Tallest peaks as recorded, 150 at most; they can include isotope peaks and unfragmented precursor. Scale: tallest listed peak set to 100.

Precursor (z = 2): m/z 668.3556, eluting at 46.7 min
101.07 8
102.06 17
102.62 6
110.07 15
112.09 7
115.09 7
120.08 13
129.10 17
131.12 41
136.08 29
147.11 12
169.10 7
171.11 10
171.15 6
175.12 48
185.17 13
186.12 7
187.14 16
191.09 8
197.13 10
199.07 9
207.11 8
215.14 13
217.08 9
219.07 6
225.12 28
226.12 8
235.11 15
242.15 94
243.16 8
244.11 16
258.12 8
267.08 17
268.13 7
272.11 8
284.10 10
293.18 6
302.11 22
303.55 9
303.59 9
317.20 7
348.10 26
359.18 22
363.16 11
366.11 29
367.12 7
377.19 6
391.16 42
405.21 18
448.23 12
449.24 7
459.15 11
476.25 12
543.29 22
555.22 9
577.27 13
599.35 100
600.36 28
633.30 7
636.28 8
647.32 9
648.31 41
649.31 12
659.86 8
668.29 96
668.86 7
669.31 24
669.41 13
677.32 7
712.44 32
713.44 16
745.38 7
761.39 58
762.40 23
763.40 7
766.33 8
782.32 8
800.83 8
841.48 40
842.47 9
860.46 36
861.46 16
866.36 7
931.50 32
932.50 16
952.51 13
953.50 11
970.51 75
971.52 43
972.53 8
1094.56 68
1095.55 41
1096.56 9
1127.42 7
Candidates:
1) LQYAVIAEAW[Oxidation]R, 0.90
Modified residues: oxidation on W10 | Elemental formula: C62H94N16O17 | Theoretical neutral mass: 1334.6983 Da | Precursor error: -1.2 ppm | Share of listed intensity explained: 34% | Source protein: Lambda-crystallin homolog (CRYL1, Q8SPX7) | Neutral mass: 1334.697 Da
Fragment assignments: 101.07 (immonium Q); 102.06 (immonium E); 112.09 (immonium R-NH3); 136.08 (immonium Y); 175.12 (y1+); 225.12 (b2-NH3+); 242.15 (b2+); 243.16 (b2+ 13C); 359.18 (y2-H2O+); 363.16 (int(QYA)); 377.19 (y2+); 405.21 (b3+); 448.23 (y3+); 476.25 (b4+); 577.27 (y4+); 648.31 (y5+); 649.31 (y5+ 13C); 761.39 (y6+); 762.40 (y6+ 13C); 763.40 (y6+ 13C2); 860.46 (y7+); 931.50 (y8+); 932.50 (y8+ 13C); 1094.56 (y9+)

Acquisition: The specimen is from Bos taurus. Conditions of this sample: strain: German Holstein; material: kidney cortex and medulla; medium: total mixed ration, 15% crude protein. enzyme=trypsin. Acquisition was done on Q Exactive HF.